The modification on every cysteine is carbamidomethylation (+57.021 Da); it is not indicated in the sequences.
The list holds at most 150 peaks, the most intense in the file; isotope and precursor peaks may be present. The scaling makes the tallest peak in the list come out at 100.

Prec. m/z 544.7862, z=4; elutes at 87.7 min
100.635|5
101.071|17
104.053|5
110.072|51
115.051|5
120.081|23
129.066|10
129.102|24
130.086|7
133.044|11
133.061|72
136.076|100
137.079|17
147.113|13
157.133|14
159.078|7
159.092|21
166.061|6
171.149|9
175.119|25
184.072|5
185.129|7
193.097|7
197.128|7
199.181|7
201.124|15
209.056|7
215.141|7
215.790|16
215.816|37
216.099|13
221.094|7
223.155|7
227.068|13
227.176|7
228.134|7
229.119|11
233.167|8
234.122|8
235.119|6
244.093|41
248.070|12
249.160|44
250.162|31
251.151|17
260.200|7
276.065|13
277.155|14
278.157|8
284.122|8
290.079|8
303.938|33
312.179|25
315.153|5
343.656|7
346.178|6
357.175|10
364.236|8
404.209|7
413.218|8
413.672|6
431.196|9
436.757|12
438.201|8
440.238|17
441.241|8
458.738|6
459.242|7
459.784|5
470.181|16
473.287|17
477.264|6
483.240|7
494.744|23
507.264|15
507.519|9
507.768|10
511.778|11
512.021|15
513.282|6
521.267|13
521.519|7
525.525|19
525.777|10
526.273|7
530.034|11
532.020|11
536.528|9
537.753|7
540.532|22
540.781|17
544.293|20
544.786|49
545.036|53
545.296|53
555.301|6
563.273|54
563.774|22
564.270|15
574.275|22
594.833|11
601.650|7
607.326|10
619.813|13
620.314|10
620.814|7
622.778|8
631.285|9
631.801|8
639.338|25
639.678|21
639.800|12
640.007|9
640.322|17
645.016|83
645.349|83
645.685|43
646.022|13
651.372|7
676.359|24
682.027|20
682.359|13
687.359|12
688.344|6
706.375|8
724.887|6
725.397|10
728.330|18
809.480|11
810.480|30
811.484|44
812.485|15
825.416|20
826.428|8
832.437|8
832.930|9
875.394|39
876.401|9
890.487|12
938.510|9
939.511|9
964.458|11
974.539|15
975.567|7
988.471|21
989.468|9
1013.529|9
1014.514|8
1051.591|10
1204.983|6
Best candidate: DQLRPSQLLHLFCQQHR, confident, 99%
Mods: only the fixed ones
Elemental formula: C94H150N32O26S
Calculated mass: 2175.1120 Da
Precursor error: +1.7 ppm
Share of listed intensity explained: 41%
Bonds covered: 12 of 16
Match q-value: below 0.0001
From protein: Dysferlin (Dysf, Q9ESD7)
Taxon: Mus musculus
Residues the ladder does not order: D1-Q2, P5-Q7, C13-Q14
Peak annotations: 101.07 immonium Q; 110.07 immonium H; 120.08 immonium F; 133.04 immonium C(cam); 175.12 y1; 216.10 a2; 227.07 b2-NH3; 244.09 b2; 312.18 y2; 357.18 b3; 364.24 int. LLH; 404.21 b7-H2O++; 413.22 b7++; 438.20 y6++; 440.24 y3; 441.24 y3 13C; 494.74 y7++; 513.28 b4; 540.53 p-NH3++++; 540.78 p-NH3++++ 13C; 544.79 p++++; 545.04 p++++ 13C; 563.27 y8++; 563.77 y8++ 13C; 594.83 b10++; 607.33 y14+++; 619.81 y9++; 620.31 y9++ 13C; 620.81 y9++ 13C2; 645.02 y15+++; 645.35 y15+++ 13C; 645.69 y15+++ 13C2; 646.02 y15+++ 13C3; 651.37 b11++; 676.36 y10++; 728.33 y5; 825.42 b7; 832.44 y13++; 875.39 y6; 876.40 y6 13C; 938.51 b8; 939.51 b8 13C; 988.47 y7; 989.47 y7 13C; 1051.59 b9

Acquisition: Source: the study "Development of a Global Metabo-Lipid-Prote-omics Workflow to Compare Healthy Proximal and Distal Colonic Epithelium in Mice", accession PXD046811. This one is from Mus musculus. The sample: genotype: wild type; health: healthy. For digestion, trypsin was used. Measured on Q Exactive HF-X (HCD).